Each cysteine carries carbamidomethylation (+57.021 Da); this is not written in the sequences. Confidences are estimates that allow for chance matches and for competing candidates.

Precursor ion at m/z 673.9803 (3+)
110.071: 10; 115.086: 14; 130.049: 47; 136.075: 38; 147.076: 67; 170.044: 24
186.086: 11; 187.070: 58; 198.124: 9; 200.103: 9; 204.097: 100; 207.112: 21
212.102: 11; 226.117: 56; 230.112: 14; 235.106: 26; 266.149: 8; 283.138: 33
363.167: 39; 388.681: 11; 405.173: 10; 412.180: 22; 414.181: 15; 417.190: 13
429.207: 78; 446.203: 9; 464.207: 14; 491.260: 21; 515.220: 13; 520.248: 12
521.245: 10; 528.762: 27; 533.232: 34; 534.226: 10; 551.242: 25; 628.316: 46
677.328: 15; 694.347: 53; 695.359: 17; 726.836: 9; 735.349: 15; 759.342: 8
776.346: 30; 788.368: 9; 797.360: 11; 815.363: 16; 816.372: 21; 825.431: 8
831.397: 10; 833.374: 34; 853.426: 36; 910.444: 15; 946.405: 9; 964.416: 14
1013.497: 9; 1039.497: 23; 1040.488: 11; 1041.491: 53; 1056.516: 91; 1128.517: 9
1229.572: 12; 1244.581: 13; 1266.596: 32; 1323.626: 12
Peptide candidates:
1. YAQTSPQGMPQHPPAPQGQ, almost certain
Mods: none | Molecular formula: C87H130N26O28S | Calculated monoisotopic mass: 2018.9269 Da | Precursor mass error: -3.9 ppm | Cleavages seen: 11 of 18 | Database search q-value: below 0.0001 | Taxon: Homo sapiens | Specificity: one end was not made by the enzyme | Order not shown by the fragments: Y1-A2, P6-Q7, P10-H12, P13-A15, P16-Q17
Fragment ions:
110.071: 10 immonium H; 115.086: 14 ?; 130.049: 47 y1-NH3; 136.075: 38 immonium Y; 147.076: 67 y1; 170.044: 24 ?
186.086: 11 y2-H2O; 187.070: 58 y2-NH3; 198.124: 9 internal PQ-CO; 200.103: 9 internal AQ; 204.097: 100 y2; 207.112: 21 a2
212.102: 11 internal QT-H2O; 226.117: 56 internal PQ; 230.112: 14 internal QT; 235.106: 26 b2; 266.149: 8 internal PPA; 283.138: 33 internal PQG
363.167: 39 b3; 388.681: 11 ?; 405.173: 10 ?; 412.180: 22 y4-NH3; 414.181: 15 internal PQGM; 417.190: 13 ?
429.207: 78 y4; 446.203: 9 b4-H2O; 464.207: 14 b4; 491.260: 21 internal PPAPQ; 515.220: 13 ?; 520.248: 12 y10-NH3++
521.245: 10 ?; 528.762: 27 y10++; 533.232: 34 b5-H2O; 534.226: 10 ?; 551.242: 25 b5; 628.316: 46 internal PQHPPA
677.328: 15 y7-NH3; 694.347: 53 y7; 695.359: 17 ?; 726.836: 9 y14-NH3++; 735.349: 15 y14++; 759.342: 8 ?
776.346: 30 b7; 788.368: 9 ?; 797.360: 11 ?; 815.363: 16 b8-H2O; 816.372: 21 ?; 825.431: 8 ?
831.397: 10 ?; 833.374: 34 b8; 853.426: 36 ?; 910.444: 15 ?; 946.405: 9 b9-H2O; 964.416: 14 b9
1013.497: 9 ?; 1039.497: 23 y10-NH3; 1040.488: 11 ?; 1041.491: 53 ?; 1056.516: 91 y10; 1128.517: 9 ?
1229.572: 12 ?; 1244.581: 13 y12; 1266.596: 32 ?; 1323.626: 12 ?

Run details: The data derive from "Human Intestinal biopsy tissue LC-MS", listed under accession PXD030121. The sample comes from Homo sapiens. The sample: material: colon biopsy tissue; clinical group: severe ulcerative colitis; treatment: none (no infliximab history). Protein cleavage by trypsin. Spectra from Orbitrap Exploris 480, fragmentation method HCD.